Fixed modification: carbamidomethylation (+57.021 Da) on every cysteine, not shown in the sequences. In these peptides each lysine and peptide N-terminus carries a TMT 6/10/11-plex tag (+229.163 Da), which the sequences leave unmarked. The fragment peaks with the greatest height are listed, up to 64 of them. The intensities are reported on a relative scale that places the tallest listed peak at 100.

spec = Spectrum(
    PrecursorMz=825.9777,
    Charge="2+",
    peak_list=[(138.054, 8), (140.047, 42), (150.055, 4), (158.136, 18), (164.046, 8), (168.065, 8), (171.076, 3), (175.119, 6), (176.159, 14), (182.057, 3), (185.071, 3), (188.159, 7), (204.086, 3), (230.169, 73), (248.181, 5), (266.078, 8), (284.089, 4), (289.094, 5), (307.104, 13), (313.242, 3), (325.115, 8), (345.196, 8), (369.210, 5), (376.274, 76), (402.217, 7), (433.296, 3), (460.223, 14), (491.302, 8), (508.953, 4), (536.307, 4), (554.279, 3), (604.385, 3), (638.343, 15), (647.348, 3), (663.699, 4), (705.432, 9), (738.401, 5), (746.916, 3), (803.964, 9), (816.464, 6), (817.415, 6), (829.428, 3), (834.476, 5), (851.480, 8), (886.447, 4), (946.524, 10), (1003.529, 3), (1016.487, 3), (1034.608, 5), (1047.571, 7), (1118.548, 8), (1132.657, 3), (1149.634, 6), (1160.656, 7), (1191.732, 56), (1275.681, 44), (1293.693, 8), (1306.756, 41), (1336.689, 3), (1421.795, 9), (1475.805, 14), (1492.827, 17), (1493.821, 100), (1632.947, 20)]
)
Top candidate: DDKETIDK, firm, 99%
Chemical formula: C63[13C]12H126N13[15N]3O24
Calculated mass: 1649.9445 Da
Precursor error: -2.2 ppm
Explained intensity: 47%
Bond coverage: 7 of 7
Protein match: Ras-related C3 botulinum toxin substrate 1 (NEMVEDRAFT_v1g244319, A7SCK6)
Residues the ladder does not order: none
Peak identities:
tag ion 230.169
b1 345.196
y1 376.274
b2 460.223
y2 491.302
y3 604.385
b7++ 638.343
y4 705.432
y5-H2O 816.464
y5 834.476
b4 946.524
b5 1047.571
a6 1132.657
b6 1160.656
y6 1191.732
b7 1275.681
y7 1306.756

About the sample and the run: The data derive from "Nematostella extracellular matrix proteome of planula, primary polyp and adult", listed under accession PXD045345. Sample origin: Nematostella vectensis. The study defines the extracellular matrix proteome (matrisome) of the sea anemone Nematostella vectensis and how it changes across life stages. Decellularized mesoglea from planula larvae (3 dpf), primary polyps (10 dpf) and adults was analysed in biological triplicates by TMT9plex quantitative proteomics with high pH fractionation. Recorded for this sample: material: decellularized mesoglea (extracellular matrix). Digestion was done with trypsin. Data acquired on Q Exactive.